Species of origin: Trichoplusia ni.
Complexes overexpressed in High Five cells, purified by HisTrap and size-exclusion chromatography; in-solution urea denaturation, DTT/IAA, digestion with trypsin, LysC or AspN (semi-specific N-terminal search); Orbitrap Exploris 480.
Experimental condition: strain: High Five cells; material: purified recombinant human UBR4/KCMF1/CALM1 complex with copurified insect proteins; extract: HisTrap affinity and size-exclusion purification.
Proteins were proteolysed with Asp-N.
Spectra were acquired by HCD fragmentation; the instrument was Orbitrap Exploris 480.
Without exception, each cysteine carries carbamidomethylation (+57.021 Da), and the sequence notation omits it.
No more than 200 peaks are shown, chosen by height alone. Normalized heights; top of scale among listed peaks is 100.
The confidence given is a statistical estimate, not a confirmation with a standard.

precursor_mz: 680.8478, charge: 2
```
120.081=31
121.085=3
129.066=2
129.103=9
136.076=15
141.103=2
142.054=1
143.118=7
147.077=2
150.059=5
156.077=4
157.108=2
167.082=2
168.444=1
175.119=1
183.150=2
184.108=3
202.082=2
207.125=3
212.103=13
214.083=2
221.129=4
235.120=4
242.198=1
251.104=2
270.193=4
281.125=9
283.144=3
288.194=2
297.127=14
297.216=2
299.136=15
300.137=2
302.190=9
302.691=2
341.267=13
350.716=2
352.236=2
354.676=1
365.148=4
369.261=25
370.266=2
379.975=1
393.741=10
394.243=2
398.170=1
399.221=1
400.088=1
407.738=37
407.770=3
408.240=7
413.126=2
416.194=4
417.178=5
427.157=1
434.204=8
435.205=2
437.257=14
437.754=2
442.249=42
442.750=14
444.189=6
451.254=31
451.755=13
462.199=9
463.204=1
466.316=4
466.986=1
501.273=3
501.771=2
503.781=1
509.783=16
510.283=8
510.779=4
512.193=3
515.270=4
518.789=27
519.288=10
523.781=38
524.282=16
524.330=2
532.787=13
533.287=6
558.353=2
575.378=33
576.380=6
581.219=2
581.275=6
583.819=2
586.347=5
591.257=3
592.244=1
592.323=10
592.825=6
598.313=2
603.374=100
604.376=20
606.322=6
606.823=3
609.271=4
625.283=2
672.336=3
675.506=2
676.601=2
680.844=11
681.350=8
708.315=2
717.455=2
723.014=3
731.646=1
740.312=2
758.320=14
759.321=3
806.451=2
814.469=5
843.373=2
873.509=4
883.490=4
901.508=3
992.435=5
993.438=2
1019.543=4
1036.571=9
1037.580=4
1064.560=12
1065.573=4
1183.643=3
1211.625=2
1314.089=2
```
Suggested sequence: RLVPHPNSYFM (almost certain)
Modifications: none
Mass error: +3.9 ppm
Share of listed intensity explained: 74%
Bonds covered: 9 of 10
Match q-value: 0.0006
Source protein: 40S ribosomal protein S27 (LOC113499356, A0A7E5W4Q2)
Peptide ends: one end was not made by the enzyme
Stretches of unproven order: R1-L2
Fragment matches: 150.059 -> y1, 297.127 -> y2, 758.320 -> y6, 992.435 -> y8, 270.193 -> b2, 369.261 -> b3, 466.316 -> b4, 603.374 -> b5, 302.190 -> b5 2+, 350.716 -> b6 2+, 814.469 -> b7, 407.738 -> b7 2+, 901.508 -> b8, 451.254 -> b8 2+, 1064.560 -> b9, 532.787 -> b9 2+, 1211.625 -> b10, 606.322 -> b10 2+, 740.312 -> y6-H2O, 352.236 -> b3-NH3, 586.347 -> b5-NH3, 399.221 -> b7-NH3 2+, 883.490 -> b8-H2O, 442.249 -> b8-H2O 2+, 523.781 -> b9-H2O 2+, 242.198 -> a2, 341.267 -> a3, 575.378 -> a5, 873.509 -> a8, 1036.571 -> a9, 1183.643 -> a10, 672.336 -> parent-NH3 2+, 680.844 -> parent 2+, 184.108 -> internal-PN-CO, 202.082 -> internal-NS, 207.125 -> internal-PH-CO, 212.103 -> internal-PN, 235.120 -> internal-PH, 251.104 -> internal-SY, 281.125 -> internal-PNS-H2O, 299.136 -> internal-PNS, 365.148 -> internal-NSY, 398.170 -> internal-SYF, 462.199 -> internal-PNSY, 609.271 -> internal-PNSYF, 120.081 -> immonium F, 136.076 -> immonium Y, 121.085 -> immonium F isotope, 300.137 -> internal-PNS isotope, 302.691 -> b5 2+ isotope, 370.266 -> b3 isotope, 408.240 -> b7 2+ isotope, 442.750 -> b8-H2O 2+ isotope, 451.755 -> b8 2+ isotope, 463.204 -> internal-PNSY isotope, 524.282 -> b9-H2O 2+ isotope, 533.287 -> b9 2+ isotope, 576.380 -> a5 isotope, 604.376 -> b5 isotope, 606.823 -> b10 2+ isotope, 681.350 -> parent 2+ isotope, 759.321 -> y6 isotope, 993.438 -> y8 isotope, 1037.580 -> a9 isotope, 1065.573 -> b9 isotope